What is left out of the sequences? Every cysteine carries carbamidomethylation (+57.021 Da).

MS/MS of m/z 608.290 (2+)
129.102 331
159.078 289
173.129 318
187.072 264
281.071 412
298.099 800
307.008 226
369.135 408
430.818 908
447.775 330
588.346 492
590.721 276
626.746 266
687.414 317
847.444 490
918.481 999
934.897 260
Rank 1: CHACVGGTVVR, high, 90%
Mods: only the fixed ones | Molecular formula: C48H82N18O15S2 | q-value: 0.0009 | Measured neutral mass: 1214.565 Da
Peak annotations: y(6) = 588.346, y(7) = 687.414, y(8) = 847.444, y(9) = 918.481, b(2) = 298.099, b(3) = 369.135, int(GT) = 159.078

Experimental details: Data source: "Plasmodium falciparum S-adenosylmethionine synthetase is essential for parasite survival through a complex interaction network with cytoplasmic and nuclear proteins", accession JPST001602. The study characterises S-adenosylmethionine synthetase (PfSAMS) of Plasmodium falciparum with a conditional knockdown and proximity-dependent biotin identification (BioID). Parasite lines expressing PfSAMS fused to GFP-BirA were biotin-labelled, and biotinylated proteins from schizonts or gametocytes were enriched on streptavidin and compared with controls to define the PfSAMS interaction network. Conditions of this sample: organism: Plasmodium falciparum; strain: NF54; extract: streptavidin pull-down of biotinylated proteins; method: nanoLC-MS/MS Orbitrap Exploris 480 DDA positive mode. Digestion of the proteins employed trypsin. Acquired with HCD fragmentation.